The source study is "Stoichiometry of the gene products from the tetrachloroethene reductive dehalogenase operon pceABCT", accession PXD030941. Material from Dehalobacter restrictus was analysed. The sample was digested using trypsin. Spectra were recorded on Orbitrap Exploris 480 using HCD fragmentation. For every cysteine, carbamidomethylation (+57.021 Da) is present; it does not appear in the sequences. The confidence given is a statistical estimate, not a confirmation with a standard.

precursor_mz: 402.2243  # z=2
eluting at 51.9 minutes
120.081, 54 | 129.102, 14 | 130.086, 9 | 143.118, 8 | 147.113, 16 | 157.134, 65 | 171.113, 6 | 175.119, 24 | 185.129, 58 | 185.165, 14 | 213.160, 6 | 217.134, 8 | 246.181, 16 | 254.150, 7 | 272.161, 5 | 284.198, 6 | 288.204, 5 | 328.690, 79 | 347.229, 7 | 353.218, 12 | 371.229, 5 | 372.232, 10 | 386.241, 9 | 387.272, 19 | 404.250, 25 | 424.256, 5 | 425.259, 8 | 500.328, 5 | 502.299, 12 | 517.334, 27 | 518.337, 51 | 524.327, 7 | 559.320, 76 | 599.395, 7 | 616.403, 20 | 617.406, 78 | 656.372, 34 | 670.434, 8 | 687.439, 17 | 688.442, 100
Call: FPGDVIR (90%); else FPGDVLR (10%)
These differ only by I and L, which have the same mass.
Chemical formula: C37H58N10O10
Precursor mass error: +0.4 ppm
Share of listed intensity explained: 33%
Bond coverage: 6 of 6
Order not fixed by the main ion series: none
Peaks accounted for for the first candidate: 120.081 immonium F, 175.119 y1, 217.134 a2, 288.204 y2, 328.690 y6++, 387.272 y3, 502.299 y4, 559.320 y5, 656.372 y6